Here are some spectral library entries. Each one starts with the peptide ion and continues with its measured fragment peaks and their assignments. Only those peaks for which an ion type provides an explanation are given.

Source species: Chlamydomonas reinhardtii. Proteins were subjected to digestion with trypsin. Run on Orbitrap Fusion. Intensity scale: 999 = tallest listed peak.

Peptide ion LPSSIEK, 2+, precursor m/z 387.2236
BEGIN PEAKS
129.10 | 236 y1-H2O;
130.09 | 102 y1-NH3;
147.11 | 198 y1;
157.10 | 74 internal PS-CO;
183.15 | 75 a2;
185.09 | 86 internal PS;
254.11 | 107 internal PSS-H2O;
258.14 | 131 y2-H2O;
272.12 | 113 internal PSS;
276.16 | 179 y2;
330.68 | 999 y6++;
357.21 | 138 a4;
367.20 | 72 b4-H2O;
385.21 | 81 b4;
389.24 | 74 y3;
476.27 | 135 y4;
563.30 | 464 y5;
660.36 | 621 y6
END PEAKS
ID confidence: 0.99

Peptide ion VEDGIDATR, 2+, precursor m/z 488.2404
BEGIN PEAKS
175.12 | 159 y1;
201.12 | 583 a2;
229.12 | 371 b2;
344.14 | 76 b3;
347.20 | 172 y3;
462.23 | 224 y4;
632.34 | 303 y6;
747.36 | 999 y7;
858.39 | 109 y8-H2O;
876.41 | 337 y8
END PEAKS
ID confidence: 0.99

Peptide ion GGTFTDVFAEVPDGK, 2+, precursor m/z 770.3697
BEGIN PEAKS
120.08 | 207 Imm-F;
198.09 | 104 b3-H2O;
204.13 | 294 y2;
398.20 | 100 y4-H2O;
416.21 | 999 y4;
447.22 | 109 internal VFAE;
515.28 | 168 y5;
660.30 | 151 b7-H2O;
715.36 | 244 y7;
862.43 | 371 y8;
1076.52 | 177 y10;
1177.57 | 157 y11
END PEAKS
ID confidence: 0.99

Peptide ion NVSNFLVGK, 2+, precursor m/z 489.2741
BEGIN PEAKS
120.08 | 157 Imm-F;
129.10 | 97 y1-H2O;
147.11 | 58 y1;
186.12 | 999 a2;
187.11 | 312 y2-NH3;
202.08 | 108 internal SN;
204.13 | 169 y2;
214.12 | 156 b2;
303.20 | 144 y3;
349.15 | 271 internal SNF;
416.29 | 77 y4;
462.23 | 139 internal SNFL;
563.36 | 50 y5;
677.40 | 96 y6;
764.43 | 815 y7
END PEAKS
ID confidence: 0.99